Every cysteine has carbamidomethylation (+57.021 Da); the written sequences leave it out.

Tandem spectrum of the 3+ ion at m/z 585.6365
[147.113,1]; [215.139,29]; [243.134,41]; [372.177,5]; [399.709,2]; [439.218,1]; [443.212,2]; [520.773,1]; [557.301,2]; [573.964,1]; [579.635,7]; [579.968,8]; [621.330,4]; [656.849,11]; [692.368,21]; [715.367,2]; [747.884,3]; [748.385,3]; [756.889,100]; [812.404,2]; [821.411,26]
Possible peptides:
* LEEAAQRLEYLYEK (high, 99%)
Modified residues: none
Molecular formula: C79H123N19O26
Theoretical neutral mass: 1753.8887 Da
Mass error: -0.6 ppm
Intensity explained: 100%
Measured neutral mass: 1753.888 Da
Fragment assignments: y12++ at 756.889, b2 at 243.134, a2 at 215.139, y13++ at 821.411, y11++ at 692.368, y10++ at 656.849, parent-H2O+++ isotope at 579.968, parent-H2O+++ at 579.635, b3 at 372.177, y9++ at 621.330, y12-H2O++ isotope at 748.385, y12-H2O++ at 747.884, y13-H2O++ at 812.404, y5 at 715.367, y8++ at 557.301, b4 at 443.212, b7++ at 399.709, b9++ at 520.773, y3 at 439.218, y1 at 147.113

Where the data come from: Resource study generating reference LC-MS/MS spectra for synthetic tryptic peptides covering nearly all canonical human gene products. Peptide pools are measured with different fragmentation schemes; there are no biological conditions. Recorded for this sample: run type: standard. Fragmentation by HCD. The peptides are synthetic standards.